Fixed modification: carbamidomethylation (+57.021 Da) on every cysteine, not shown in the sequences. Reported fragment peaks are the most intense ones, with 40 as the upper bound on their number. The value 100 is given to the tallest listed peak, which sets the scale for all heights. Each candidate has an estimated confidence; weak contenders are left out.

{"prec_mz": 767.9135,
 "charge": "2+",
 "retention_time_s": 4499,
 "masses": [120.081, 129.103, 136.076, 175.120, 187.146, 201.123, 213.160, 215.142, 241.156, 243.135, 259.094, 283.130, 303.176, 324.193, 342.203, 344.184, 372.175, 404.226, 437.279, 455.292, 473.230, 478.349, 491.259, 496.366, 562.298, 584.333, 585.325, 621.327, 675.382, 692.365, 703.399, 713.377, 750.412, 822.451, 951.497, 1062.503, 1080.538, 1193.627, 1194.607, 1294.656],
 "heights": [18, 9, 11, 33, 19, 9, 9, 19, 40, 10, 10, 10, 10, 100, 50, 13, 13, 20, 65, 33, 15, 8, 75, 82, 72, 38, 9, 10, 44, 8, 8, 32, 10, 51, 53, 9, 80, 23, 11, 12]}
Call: [Formyl]-LVTLEEFLASTQR, probability 0.90
Modifications: formylation on the N-terminus
Formula: C68H111N17O23
Matched intensity: 82%
Backbone bonds with an ion: 11 of 12
Species: Homo sapiens
Neutral mass: 1533.812 Da
Order taken from the database: L1-V2
Ion assignments: 175.120 y1, 303.176 y2, 404.226 y3, 491.259 y4, 562.298 y5, 675.382 y6, 822.451 y7, 951.497 y8, 1080.538 y9, 1193.627 y10, 241.156 b2, 342.203 b3, 455.292 b4, 584.333 b5, 713.377 b6, 324.193 b3-18, 437.279 b4-18, 213.160 a2, 187.146 internal TL-28, 201.123 internal VT, 215.142 internal TL, 243.135 internal LE, 259.094 internal EE, 344.184 internal TLE, 473.230 internal TLEE, 120.081 immonium F

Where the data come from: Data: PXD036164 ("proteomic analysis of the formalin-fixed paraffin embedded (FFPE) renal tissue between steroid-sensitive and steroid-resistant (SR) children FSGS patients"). The sample is from Homo sapiens. Conditions of this sample: material: kidney biopsy, formalin-fixed paraffin-embedded; clinical group: focal segmental glomerulosclerosis (children). The enzyme used for digestion was trypsin. Acquisition: HCD on Q Exactive HF.